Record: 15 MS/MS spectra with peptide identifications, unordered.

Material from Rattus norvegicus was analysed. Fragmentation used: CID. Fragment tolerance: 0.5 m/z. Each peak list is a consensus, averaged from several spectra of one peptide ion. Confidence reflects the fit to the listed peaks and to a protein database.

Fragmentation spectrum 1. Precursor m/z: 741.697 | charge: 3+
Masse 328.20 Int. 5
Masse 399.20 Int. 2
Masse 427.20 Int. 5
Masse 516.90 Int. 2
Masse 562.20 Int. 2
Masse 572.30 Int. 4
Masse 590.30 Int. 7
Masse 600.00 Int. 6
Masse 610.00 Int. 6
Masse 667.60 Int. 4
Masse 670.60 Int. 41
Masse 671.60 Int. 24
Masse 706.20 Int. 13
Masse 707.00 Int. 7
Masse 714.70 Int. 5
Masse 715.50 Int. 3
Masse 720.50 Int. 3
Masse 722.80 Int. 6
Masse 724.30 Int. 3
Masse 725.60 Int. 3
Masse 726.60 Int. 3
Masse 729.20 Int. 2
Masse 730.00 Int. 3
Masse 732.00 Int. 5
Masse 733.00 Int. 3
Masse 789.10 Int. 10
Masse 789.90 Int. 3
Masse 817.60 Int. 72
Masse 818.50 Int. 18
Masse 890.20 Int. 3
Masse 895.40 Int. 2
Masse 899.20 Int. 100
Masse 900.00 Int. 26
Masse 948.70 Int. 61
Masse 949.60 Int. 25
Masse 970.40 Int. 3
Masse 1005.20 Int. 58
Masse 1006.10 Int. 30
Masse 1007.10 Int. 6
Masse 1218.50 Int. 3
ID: TLIVYGDQDPMGSSSFQHLK (90%)
Modified residues: none
Theoretical neutral mass: 2222.0678 Da
Stretches of unproven order: T1-L2, D7-Q8, P10-K20
What each peak is: 899.20 is y16^2+; 817.60 is y15^2+; 948.70 is y17^2+; 1005.20 is y18^2+; 670.60 is y18^3+; 789.10 is y14^2+; 590.30 is b5; 610.00 is y11^2+; 427.20 is b4; 328.20 is b3; 572.30 is b5-H2O; 667.60 is y12^2+; 1218.50 is y11; 399.20 is a4

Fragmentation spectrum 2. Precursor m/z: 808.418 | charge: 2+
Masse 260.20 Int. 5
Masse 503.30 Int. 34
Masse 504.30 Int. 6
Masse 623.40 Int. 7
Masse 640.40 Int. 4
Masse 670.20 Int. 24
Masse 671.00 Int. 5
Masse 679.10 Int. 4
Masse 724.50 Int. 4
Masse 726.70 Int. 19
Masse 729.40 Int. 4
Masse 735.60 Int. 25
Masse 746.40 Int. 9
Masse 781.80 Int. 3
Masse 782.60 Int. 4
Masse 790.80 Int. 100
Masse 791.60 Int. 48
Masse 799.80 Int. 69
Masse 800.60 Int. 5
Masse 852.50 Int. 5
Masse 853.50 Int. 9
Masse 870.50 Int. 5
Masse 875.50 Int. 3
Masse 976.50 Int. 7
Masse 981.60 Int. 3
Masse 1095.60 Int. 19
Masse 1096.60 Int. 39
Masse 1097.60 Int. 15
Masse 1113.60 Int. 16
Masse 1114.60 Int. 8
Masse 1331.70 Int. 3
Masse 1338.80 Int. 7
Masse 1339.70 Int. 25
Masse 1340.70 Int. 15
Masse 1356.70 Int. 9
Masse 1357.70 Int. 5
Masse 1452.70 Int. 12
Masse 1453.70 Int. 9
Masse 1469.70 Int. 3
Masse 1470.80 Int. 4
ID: QRELLTEQDNEIK (99%)
Modified residues: none
Theoretical neutral mass: 1614.8213 Da
Stretches of unproven order: Q1-R2, E3-L5, Q8-D9, N10-E11, I12-K13
What each peak is: 799.80 is prec-H2O^2+; 1096.60 is b9-NH3; 503.30 is y4; 735.60 is b12^2+ or y12-H2O^2+; 1339.70 is b11-NH3; 1095.60 is b9-H2O; 1113.60 is b9; 1097.60 is b9-NH3 M+1; 1340.70 is b11-NH3 M+1; 1452.70 is b12-NH3; 853.50 is b7-NH3; 746.40 is y6; 1356.70 is b11; 1453.70 is b12-NH3 M+1; 1114.60 is b9 M+1; 976.50 is y8; 1338.80 is b11-H2O; 623.40 is b5-NH3; 504.30 is y4 M+1; 1357.70 is b11 M+1; 260.20 is y2; 870.50 is b7; 852.50 is b7-H2O; 1470.80 is y12-NH3; 724.50 is b6-NH3; 640.40 is b5; 729.40 is y6-NH3; 875.50 is y7; 981.60 is b8-NH3; 1331.70 is y11

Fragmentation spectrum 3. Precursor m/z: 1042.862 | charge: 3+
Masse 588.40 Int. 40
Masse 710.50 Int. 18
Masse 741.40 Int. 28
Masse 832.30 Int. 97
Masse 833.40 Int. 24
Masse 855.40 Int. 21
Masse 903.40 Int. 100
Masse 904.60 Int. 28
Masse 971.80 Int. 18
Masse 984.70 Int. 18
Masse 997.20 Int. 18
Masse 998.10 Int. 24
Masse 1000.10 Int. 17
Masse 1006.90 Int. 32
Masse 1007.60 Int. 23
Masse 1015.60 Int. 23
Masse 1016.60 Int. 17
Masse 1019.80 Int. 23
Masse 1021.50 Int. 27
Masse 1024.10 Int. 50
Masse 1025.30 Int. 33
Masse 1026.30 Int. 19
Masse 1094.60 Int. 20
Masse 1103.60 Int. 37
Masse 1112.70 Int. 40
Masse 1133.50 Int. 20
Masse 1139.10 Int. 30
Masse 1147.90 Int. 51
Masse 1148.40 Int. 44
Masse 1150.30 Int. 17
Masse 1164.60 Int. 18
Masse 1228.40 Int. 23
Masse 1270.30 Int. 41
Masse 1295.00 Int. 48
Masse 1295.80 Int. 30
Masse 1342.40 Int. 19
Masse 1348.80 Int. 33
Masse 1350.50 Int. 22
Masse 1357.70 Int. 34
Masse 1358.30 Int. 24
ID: VTVLPAEPTEIEASQADIETEAPFPSGSLK (90%)
Modified residues: none
Theoretical neutral mass: 3125.5656 Da
Stretches of unproven order: V1-L4, P5-E7, P8-A13, S14-E19, T20-E21, P23-F24, P25-K30
What each peak is: 903.40 is y9; 832.30 is y8; 1147.90 is b22^2+; 1270.30 is b24^2+; 588.40 is y6; 1112.70 is b21^2+; 1103.60 is b21-H2O^2+; 1357.70 is y26^2+; 1139.10 is b22-H2O^2+; 904.60 is y9 M+1; 833.40 is y8 M+1; 1350.50 is b13; 1133.50 is y11; 710.50 is b7

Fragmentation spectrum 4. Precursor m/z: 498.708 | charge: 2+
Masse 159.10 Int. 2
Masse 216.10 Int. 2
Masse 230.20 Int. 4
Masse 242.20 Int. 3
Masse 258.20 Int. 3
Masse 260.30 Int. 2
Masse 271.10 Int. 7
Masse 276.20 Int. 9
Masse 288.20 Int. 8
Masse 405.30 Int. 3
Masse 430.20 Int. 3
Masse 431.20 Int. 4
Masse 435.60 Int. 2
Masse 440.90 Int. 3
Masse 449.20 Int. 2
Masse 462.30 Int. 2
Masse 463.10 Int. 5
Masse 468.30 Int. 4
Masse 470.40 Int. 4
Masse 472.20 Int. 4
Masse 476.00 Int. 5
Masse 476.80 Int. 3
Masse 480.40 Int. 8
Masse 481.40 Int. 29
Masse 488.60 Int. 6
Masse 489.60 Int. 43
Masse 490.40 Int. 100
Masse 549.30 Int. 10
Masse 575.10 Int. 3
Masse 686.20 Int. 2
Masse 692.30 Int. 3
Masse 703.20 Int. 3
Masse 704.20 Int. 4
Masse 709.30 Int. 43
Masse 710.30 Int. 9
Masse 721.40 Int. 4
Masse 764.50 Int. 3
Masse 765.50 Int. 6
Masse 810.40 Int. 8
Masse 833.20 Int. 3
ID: WTC[Carbamidomethyl]GSEEK (99%)
Modified residues: carbamidomethylation on C3
Theoretical neutral mass: 995.4018 Da
Stretches of unproven order: G4-S5, E7-K8
What each peak is: 489.60 is prec-H2O^2+; 709.30 is y6; 549.30 is y5; 710.30 is y6 M+1; 276.20 is y2; 810.40 is y7; 288.20 is b2; 721.40 is b6; 405.30 is y3; 258.20 is y2-H2O; 692.30 is y6-NH3; 430.20 is b3-H2O; 260.30 is a2

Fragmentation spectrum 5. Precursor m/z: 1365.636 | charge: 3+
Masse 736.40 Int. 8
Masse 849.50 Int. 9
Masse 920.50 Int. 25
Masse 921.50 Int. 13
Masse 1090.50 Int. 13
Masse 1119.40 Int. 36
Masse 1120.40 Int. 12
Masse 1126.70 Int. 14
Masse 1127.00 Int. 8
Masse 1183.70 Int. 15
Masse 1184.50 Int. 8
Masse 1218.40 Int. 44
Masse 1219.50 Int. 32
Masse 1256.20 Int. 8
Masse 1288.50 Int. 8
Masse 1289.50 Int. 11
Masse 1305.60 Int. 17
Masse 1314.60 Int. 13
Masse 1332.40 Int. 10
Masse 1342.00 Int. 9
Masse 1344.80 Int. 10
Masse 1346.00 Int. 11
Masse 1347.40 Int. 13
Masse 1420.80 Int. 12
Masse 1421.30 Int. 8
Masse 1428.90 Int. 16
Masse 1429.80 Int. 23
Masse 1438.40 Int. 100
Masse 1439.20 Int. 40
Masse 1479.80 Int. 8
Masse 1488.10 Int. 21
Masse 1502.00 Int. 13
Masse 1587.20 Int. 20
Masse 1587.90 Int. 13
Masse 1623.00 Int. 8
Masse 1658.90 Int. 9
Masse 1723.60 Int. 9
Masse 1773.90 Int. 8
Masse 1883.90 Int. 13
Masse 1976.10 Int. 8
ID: SILAYTEDQVVSC[Carbamidomethyl]DFNSSSHSSTFDVGAGIALNDNFVK (90%)
Modified residues: carbamidomethylation on C13
Theoretical neutral mass: 4093.8851 Da
Stretches of unproven order: S1-T6, E7-V10, S12-N16, S17-F24, D25-V26, G27-A28, G29-I30, N33-K38
What each peak is: 1438.40 is y27^2+; 1218.40 is y12; 920.50 is y8; 1488.10 is y28^2+; 1126.70 is y22^2+; 1090.50 is y10; 921.50 is y8 M+1; 1587.90 is b30^2+; 1289.50 is b12-NH3; 1332.40 is b24^2+; 849.50 is y7; 1723.60 is y32^2+; 736.40 is y6; 1288.50 is b12-H2O

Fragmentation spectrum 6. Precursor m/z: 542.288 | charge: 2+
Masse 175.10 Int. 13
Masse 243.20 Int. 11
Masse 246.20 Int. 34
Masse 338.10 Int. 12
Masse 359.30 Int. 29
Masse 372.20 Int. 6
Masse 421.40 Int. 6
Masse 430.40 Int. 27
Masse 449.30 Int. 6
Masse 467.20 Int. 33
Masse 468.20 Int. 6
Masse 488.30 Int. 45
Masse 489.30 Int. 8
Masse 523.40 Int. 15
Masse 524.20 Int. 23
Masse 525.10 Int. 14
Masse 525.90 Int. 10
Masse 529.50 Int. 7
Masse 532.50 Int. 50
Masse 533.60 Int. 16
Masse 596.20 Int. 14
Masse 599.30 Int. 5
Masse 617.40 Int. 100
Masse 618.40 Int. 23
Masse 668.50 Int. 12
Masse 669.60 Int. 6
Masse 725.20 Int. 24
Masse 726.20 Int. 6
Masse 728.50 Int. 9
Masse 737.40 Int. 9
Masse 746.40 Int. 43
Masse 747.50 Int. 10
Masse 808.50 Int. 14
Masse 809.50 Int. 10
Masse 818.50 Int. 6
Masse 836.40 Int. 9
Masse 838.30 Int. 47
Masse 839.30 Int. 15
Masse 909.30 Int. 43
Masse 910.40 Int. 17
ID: Q[Gln->pyro-Glu]LLEEELAR (99%)
Modified residues: cyclisation to pyroglutamate on Q1
Theoretical neutral mass: 1082.5608 Da
Stretches of unproven order: Q1-L2
What each peak is: 617.40 is y5; 838.30 is b7; 488.30 is y4; 909.30 is b8; 746.40 is y6; 246.20 is y2; 467.20 is b4; 359.30 is y3; 430.40 is y7^2+; 725.20 is b6; 618.40 is y5 M+1; 910.40 is b8 M+1; 839.30 is b7 M+1; 596.20 is b5; 175.10 is y1; 338.10 is b3; 747.50 is y6 M+1; 489.30 is y4 M+1; 421.40 is y7-H2O^2+; 468.20 is b4 M+1; 726.20 is b6 M+1; 449.30 is b4-H2O; 599.30 is y5-H2O

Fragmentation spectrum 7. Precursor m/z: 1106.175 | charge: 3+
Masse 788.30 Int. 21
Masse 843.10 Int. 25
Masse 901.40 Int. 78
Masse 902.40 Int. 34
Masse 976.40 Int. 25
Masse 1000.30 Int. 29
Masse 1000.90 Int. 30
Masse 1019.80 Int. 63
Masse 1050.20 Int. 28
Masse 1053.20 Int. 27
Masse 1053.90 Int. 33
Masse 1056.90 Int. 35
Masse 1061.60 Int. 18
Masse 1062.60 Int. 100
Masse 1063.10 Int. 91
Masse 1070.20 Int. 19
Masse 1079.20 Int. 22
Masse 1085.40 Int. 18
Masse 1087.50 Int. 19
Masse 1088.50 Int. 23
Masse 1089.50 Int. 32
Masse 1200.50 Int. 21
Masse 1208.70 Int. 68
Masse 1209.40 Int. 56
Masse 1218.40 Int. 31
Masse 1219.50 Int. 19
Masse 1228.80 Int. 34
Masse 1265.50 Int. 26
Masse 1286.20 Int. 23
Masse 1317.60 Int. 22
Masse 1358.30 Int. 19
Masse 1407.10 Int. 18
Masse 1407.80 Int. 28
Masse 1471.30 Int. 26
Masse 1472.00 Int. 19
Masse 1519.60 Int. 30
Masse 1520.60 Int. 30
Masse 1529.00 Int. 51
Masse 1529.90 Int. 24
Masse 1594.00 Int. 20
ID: WDGKDGELPVEDDIDLSDVELDDLEKDEL (99%)
Modified residues: none
Theoretical neutral mass: 3315.5042 Da
Stretches of unproven order: W1-D5, G6-E7, P9-D15, S17-D18, L24-K26
What each peak is: 1062.60 is b28^3+; 901.40 is b8; 1208.70 is y21^2+; 1019.80 is b27^3+; 1529.00 is b27^2+; 902.40 is b8 M+1; 1228.80 is b22^2+; 1089.50 is y9; 1218.40 is y10; 1000.90 is b18^2+; 1519.60 is y13; 1050.20 is b19^2+; 1471.30 is b26^2+; 1265.50 is y22^2+; 976.40 is y8; 843.10 is b15^2+; 1286.20 is b23^2+; 1317.60 is y11; 1200.50 is y10-H2O; 788.30 is b7; 1358.30 is y24^2+; 1219.50 is y10 M+1

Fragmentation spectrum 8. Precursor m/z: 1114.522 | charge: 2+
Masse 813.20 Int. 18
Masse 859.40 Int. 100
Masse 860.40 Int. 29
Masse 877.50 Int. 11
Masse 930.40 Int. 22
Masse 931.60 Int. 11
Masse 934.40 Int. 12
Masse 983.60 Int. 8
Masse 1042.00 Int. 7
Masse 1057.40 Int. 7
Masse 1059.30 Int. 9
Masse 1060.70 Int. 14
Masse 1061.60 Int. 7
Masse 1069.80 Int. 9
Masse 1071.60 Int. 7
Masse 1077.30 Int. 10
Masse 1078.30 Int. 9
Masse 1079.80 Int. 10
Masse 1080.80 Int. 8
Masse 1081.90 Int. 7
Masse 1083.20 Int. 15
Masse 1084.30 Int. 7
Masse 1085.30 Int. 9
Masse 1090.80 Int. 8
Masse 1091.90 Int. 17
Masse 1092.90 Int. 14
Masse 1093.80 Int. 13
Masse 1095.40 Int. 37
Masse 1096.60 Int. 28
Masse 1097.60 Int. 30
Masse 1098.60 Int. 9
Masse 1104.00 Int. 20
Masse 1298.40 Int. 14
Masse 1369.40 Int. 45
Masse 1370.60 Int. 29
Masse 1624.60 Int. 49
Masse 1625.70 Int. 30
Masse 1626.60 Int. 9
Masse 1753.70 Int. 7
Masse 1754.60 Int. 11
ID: VYVIEPSSM[Oxidation]EFAPC[Carbamidomethyl]QVEAR (99%)
Modified residues: oxidation on M9 and carbamidomethylation on C14
Theoretical neutral mass: 2227.0289 Da
Stretches of unproven order: V1-Y2, V3-I4, P6-E10, P13-Q15, V16-R19
What each peak is: 859.40 is y7; 1624.60 is y14; 1369.40 is b12; 1625.70 is y14 M+1; 860.40 is y7 M+1; 1370.60 is b12 M+1; 930.40 is y8; 1298.40 is b11; 931.60 is y8 M+1; 877.50 is y15^2+; 1754.60 is b15; 1077.30 is y9; 1059.30 is y9-H2O; 983.60 is y17^2+; 1753.70 is y15

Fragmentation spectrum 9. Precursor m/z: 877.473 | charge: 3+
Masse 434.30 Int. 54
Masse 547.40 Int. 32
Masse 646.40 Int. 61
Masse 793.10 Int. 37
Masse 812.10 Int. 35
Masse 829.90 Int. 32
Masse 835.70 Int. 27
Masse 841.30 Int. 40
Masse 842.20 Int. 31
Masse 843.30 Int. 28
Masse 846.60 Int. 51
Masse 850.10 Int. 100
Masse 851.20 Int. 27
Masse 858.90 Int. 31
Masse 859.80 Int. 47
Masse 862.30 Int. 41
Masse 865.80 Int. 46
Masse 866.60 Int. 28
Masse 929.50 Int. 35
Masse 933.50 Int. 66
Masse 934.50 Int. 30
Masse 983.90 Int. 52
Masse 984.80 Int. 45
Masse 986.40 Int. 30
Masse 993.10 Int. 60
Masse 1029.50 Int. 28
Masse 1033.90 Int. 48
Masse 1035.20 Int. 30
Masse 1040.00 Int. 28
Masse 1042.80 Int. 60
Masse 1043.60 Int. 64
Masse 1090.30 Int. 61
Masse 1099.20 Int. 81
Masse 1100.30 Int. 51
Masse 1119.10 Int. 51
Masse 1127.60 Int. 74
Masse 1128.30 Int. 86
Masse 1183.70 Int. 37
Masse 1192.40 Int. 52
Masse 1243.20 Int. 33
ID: VLASLDSAQHFLTSNLSSIVIGETK (90%)
Modified residues: none
Theoretical neutral mass: 2629.3963 Da
Stretches of unproven order: V1-N15, S18-I19, T24-K25
What each peak is: 1099.20 is b21^2+; 1127.60 is b22^2+; 933.50 is y9; 646.40 is y6; 993.10 is b19^2+; 1042.80 is b20^2+; 434.30 is y4; 1192.40 is b23^2+; 846.60 is y8; 793.10 is b15^2+; 547.40 is y5; 934.50 is y9 M+1; 1029.50 is y10-NH3

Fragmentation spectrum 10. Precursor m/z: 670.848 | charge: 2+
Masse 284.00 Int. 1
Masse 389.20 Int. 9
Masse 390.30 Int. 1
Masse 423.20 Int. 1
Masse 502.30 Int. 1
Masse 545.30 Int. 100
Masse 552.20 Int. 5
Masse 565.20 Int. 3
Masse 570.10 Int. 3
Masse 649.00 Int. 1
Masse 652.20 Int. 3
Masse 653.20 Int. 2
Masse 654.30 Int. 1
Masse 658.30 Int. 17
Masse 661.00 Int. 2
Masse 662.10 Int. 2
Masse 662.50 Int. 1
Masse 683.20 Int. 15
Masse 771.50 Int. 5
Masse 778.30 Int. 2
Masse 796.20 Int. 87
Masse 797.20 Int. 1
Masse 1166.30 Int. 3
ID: Q[Gln->pyro-Glu]VETELLPC[Carbamidomethyl]LR (90%)
Modified residues: cyclisation to pyroglutamate on Q1 and carbamidomethylation on C9
Theoretical neutral mass: 1339.6806 Da
Stretches of unproven order: Q1-E5, P8-L10
What each peak is: 545.30 is y4; 796.20 is b7; 658.30 is y5; 683.20 is b6; 552.20 is b5-H2O; 771.50 is y6; 570.10 is b5; 1166.30 is b10; 778.30 is b7-H2O; 797.20 is b7 M+1

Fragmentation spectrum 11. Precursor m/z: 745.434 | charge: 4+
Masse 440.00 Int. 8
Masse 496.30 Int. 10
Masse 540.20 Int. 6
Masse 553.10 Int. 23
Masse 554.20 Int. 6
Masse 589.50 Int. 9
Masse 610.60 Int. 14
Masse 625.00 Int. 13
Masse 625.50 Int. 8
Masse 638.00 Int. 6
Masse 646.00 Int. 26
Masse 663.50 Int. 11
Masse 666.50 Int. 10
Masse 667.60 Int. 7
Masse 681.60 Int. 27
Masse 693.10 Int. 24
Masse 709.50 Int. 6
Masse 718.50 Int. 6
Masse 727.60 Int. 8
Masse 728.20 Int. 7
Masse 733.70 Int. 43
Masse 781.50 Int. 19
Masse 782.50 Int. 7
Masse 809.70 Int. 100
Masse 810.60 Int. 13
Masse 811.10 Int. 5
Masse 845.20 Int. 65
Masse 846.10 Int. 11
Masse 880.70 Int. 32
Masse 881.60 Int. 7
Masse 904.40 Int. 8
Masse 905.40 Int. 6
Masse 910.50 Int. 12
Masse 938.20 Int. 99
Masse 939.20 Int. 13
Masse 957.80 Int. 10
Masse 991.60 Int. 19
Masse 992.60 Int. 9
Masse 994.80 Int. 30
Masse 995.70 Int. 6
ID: RLVLAIDPLLDAAPVDIAALQHGSLLQR (90%)
Modified residues: none
Theoretical neutral mass: 2977.7077 Da
Stretches of unproven order: R1-I6, P14-R28
What each peak is: 809.70 is y15^2+ or y23^3+; 938.20 is y18^2+; 845.20 is y16^2+; 733.70 is y21^3+; 880.70 is y17^2+; 994.80 is y19^2+; 681.60 is b13^2+; 646.00 is b12^2+; 991.60 is b9; 781.50 is b7; 610.60 is b11^2+; 663.50 is y19^3+; 496.30 is b9^2+; 666.50 is b6; 992.60 is b9 M+1; 440.00 is b8^2+; 782.50 is b7 M+1; 540.20 is y15^3+

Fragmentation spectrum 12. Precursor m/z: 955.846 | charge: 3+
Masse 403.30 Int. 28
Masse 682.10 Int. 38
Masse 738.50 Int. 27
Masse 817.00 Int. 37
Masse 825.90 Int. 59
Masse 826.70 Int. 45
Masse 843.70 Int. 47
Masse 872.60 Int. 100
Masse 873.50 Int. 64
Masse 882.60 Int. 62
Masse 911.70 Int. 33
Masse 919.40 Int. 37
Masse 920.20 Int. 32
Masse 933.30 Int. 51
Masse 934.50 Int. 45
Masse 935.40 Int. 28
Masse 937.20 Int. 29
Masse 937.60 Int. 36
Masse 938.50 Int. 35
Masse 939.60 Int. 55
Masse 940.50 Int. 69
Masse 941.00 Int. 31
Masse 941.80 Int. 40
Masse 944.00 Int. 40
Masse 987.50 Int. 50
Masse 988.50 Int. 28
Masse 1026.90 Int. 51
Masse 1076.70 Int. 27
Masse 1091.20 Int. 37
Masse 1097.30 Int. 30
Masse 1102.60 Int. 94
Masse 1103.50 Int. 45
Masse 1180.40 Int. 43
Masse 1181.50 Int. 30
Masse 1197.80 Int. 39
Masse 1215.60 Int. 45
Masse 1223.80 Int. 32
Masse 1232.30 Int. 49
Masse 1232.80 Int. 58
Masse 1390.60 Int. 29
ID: TSIAVELVTEHPILFLDDPTTGLDLR (90%)
Modified residues: none
Theoretical neutral mass: 2864.5171 Da
Stretches of unproven order: T1-V5, E6-L7, T9-H11, P12-I13, L14-F15, P19-L23, D24-R26
What each peak is: 872.60 is y8; 1102.60 is y10; 940.50 is b17^2+; 873.50 is y8 M+1; 882.60 is b16^2+; 825.90 is b15^2+; 1026.90 is y18^2+; 987.50 is y9; 1232.30 is b23^2+; 843.70 is y15^2+; 1215.60 is y11; 1103.50 is y10 M+1; 1197.80 is y21^2+; 1390.60 is b13; 403.30 is y3; 988.50 is y9 M+1; 738.50 is y13^2+; 1076.70 is y19^2+

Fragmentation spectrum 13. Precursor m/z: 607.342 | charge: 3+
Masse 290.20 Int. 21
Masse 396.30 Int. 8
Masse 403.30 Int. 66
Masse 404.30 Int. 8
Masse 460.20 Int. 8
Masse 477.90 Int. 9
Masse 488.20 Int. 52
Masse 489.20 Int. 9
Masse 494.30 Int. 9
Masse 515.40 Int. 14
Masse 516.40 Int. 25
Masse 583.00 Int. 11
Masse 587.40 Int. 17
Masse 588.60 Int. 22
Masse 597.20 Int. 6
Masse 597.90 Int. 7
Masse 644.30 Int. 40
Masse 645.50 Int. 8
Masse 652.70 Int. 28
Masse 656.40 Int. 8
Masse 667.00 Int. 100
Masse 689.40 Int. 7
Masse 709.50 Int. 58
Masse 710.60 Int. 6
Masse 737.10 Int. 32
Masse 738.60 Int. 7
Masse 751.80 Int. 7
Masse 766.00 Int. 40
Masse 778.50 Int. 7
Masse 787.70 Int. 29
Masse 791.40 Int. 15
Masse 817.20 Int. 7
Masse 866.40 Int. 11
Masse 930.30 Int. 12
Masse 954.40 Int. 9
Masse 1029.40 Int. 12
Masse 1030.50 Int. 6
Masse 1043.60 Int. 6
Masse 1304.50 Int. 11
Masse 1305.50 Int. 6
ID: VFAGIPAPIYFGALIDR (99%)
Modified residues: none
Theoretical neutral mass: 1819.0032 Da
Stretches of unproven order: V1-F2, G4-I5, P6-A7, P8-I9, D16-R17
What each peak is: 667.00 is y12^2+; 403.30 is y3; 709.50 is b14^2+; 488.20 is b5; 644.30 is y6; 766.00 is b15^2+; 787.70 is y15^2+; 652.70 is b13^2+; 516.40 is y4; 588.60 is b11^2+; 290.20 is y2 or a3; 587.40 is y5; 791.40 is y7; 515.40 is b10^2+; 1029.40 is b10; 866.40 is b9; 583.00 is y10^2+; 1304.50 is b13; 954.40 is y8; 477.90 is y8^2+; 489.20 is b5 M+1; 460.20 is a5; 656.40 is b7; 396.30 is y7^2+; 404.30 is y3 M+1; 751.80 is y14^2+; 778.50 is y15-H2O^2+; 1305.50 is b13 M+1; 1030.50 is b10 M+1

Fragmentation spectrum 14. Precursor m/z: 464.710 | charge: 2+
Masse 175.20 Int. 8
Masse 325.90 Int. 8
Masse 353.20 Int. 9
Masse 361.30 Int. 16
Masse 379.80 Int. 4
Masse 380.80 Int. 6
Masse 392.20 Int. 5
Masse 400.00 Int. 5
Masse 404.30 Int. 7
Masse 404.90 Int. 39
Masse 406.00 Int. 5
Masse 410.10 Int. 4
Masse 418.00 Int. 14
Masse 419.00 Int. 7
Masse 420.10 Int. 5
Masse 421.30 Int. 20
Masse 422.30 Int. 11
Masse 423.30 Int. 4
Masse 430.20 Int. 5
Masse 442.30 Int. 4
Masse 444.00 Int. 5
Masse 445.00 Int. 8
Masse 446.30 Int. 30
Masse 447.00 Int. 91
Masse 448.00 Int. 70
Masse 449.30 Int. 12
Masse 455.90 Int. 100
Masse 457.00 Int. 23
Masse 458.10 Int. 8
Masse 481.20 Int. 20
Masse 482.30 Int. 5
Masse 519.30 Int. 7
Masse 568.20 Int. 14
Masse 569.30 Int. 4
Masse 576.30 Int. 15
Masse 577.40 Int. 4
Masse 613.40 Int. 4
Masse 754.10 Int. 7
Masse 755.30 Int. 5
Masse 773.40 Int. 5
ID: Q[Gln->pyro-Glu]GPSGASGER (99%)
Modified residues: cyclisation to pyroglutamate on Q1
Theoretical neutral mass: 927.4046 Da
Stretches of unproven order: Q1-G2, P3-S4, G8-E9
What each peak is: 455.90 is prec-H2O^2+; 481.20 is b6; 361.30 is y3; 576.30 is y6; 568.20 is b7; 353.20 is b4; 175.20 is y1; 519.30 is y5; 380.80 is y8^2+; 430.20 is y4-H2O; 482.30 is b6 M+1; 392.20 is b5-H2O; 410.10 is b5; 569.30 is b7 M+1; 577.40 is y6 M+1

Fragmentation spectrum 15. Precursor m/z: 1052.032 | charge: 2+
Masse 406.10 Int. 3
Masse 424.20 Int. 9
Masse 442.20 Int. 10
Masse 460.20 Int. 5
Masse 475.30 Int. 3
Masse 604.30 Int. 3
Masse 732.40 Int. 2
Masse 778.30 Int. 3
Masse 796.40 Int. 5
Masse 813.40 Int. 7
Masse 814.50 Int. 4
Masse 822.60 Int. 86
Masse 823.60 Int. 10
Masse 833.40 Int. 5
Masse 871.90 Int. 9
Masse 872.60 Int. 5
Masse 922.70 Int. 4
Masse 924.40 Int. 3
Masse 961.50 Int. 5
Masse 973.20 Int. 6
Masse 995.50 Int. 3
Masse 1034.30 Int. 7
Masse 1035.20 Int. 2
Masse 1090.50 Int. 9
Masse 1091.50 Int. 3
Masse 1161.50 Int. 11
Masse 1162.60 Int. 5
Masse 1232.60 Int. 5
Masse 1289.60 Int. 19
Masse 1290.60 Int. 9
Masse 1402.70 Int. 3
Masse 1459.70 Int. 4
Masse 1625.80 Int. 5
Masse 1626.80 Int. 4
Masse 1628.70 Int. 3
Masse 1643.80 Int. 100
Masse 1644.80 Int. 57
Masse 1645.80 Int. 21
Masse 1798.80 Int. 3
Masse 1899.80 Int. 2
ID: SATTVPSGLGAAEQTQEGLTGK (99%)
Modified residues: none
Theoretical neutral mass: 2102.0491 Da
Stretches of unproven order: S1-A2, P6-S7, G18-L19, G21-K22
What each peak is: 1643.80 is y17; 822.60 is y17^2+; 1644.80 is y17 M+1; 1289.60 is y13; 1161.50 is y11; 442.20 is b5-H2O; 871.90 is y18^2+; 1290.60 is y13 M+1; 1090.50 is y10; 813.40 is y17-H2O^2+; 973.20 is y20^2+; 833.40 is y8; 1625.80 is y17-H2O; 961.50 is y9; 796.40 is b9-H2O; 460.20 is b5; 1232.60 is y12; 1162.60 is y11 M+1; 922.70 is y19^2+; 1459.70 is y15; 1798.80 is b19; 1091.50 is y10 M+1; 924.40 is b11-H2O; 995.50 is b12-H2O; 475.30 is y5; 604.30 is y6; 1628.70 is b17; 1402.70 is y14; 732.40 is y7; 1899.80 is b20